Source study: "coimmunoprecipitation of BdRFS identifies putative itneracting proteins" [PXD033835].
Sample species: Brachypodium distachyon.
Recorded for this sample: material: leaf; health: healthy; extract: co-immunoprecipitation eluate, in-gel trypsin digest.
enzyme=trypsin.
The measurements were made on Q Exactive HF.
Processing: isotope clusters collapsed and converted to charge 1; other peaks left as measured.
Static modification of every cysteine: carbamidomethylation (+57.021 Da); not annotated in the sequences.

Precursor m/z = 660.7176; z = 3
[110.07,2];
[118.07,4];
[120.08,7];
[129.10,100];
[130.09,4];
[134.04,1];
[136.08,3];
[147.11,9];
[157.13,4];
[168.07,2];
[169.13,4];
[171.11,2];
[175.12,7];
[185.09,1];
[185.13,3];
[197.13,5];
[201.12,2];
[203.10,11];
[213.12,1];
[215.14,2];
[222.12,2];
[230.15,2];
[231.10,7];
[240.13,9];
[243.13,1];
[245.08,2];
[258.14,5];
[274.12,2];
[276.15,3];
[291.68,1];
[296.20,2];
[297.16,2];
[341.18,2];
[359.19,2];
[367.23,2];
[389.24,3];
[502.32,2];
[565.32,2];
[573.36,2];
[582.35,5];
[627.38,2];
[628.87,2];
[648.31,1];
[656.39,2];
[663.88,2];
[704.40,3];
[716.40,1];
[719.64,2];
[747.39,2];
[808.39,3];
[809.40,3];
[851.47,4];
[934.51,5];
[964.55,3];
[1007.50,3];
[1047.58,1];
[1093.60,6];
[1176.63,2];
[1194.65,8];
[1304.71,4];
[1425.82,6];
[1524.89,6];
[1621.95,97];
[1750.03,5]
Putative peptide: TEKPVVAFIAGLTAPPGRR - 90%
Mods: none
Bond coverage: 7 of 18
Protein match: Succinate--CoA ligase [ADP-forming] subunit alpha, mitochondrial (LOC100843332, I1GT20)
Organism: Brachypodium distachyon
Precursor neutral mass: 1979.131 Da
Residues whose order the peaks leave open: T1-E2, A7-A14, P15-R18
What each peak is: imm F at 120.08 | internal-IA-CO at 157.13 | internal-PV-CO at 169.13 | internal-VA at 171.11 | y1 at 175.12 | internal-IA at 185.13 | internal-PV at 197.13 | a2 at 203.10 | internal-LT at 215.14 | internal-EK-CO at 230.15 | b2 at 231.10 | internal-EK-H2O at 240.13 | internal-EK at 258.14 | y5^2+ at 291.68 | internal-PVV at 296.20 | b3-H2O at 341.18 | b3 at 359.19 | internal-PVVA at 367.23 | y5-NH3 at 565.32 | y5 at 582.35 | internal-PVVAFI at 627.38 | y13^2+ at 663.88 | y14 at 1425.82 | y15 at 1524.89 | y16 at 1621.95